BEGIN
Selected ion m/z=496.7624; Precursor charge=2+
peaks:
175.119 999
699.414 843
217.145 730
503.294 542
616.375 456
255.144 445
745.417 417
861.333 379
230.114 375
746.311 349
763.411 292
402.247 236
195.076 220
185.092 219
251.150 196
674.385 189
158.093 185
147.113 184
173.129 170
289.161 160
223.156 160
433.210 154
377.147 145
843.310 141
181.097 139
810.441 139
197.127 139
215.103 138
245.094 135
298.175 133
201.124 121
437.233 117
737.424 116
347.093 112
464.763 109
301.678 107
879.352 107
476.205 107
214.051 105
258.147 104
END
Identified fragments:
175.119: y1 +R
289.161: y2 +N
402.247: y3 +I
503.294: y4 +T
616.375: y5 +I
763.411: y6 +M(+15.99)
230.114: b2 +TQ
377.147: b3 +M(+15.99)
158.093: y1-NH3
699.414: y6-CH4SO
437.233: y7-H2O^2
464.763: prec-CH4SO^2
Best candidate: TQM(+15.99)ITINR - 99%
PTMs: oxidation on M3; Molecular formula: C40H73N13O14S; Precursor mass error: -1.8 ppm; Explained intensity: 44%; Cleavages seen: 6 of 7; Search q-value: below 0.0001; Organism: Homo sapiens; Measured neutral mass: 991.510 Da; Order taken from the database: T1-Q2

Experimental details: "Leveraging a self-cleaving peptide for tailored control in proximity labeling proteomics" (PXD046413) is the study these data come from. The specimen is from Homo sapiens. Conditions of this sample: material: cells; extract: streptavidin pull-down of biotinylated proteins. Cleaved with trypsin. Recorded on Q Exactive HF. The software merged each recognised isotope cluster into one peak at charge 1.